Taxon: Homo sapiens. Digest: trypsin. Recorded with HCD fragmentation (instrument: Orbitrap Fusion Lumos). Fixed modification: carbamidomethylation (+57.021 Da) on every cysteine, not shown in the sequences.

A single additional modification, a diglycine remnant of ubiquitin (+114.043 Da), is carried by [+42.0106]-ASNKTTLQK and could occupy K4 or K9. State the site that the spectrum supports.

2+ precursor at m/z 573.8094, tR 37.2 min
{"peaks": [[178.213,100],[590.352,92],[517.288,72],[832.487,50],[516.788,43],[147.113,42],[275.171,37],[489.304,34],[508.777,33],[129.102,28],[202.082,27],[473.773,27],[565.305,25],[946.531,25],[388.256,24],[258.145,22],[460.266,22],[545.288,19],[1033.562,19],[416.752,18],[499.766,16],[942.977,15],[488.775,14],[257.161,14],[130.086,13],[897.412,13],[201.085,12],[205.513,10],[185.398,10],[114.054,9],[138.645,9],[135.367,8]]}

Looking at y1 at 147.113, y2 at 275.171 and y5 at 590.352, the match is with K4, not with K9. The site is K4, and the peptide is written [+42.0106]-ASNK[+114.0429]TTLQK.

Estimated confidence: 0.99
Assigned peaks: [(114.054, "b1"), (129.102, "y1-H2O"), (130.086, "y1-NH3"), (147.113, "y1"), (201.085, "b2"), (202.082, "int(SN)"), (257.161, "y2-H2O"), (258.145, "y2-NH3"), (275.171, "y2"), (388.256, "y3"), (416.752, "y6 2+"), (473.773, "y7 2+"), (489.304, "y4"), (508.777, "y8-NH3 2+"), (517.288, "y8 2+"), (565.305, "p-NH3 2+"), (590.352, "y5"), (832.487, "y6"), (946.531, "y7"), (1033.562, "y8")]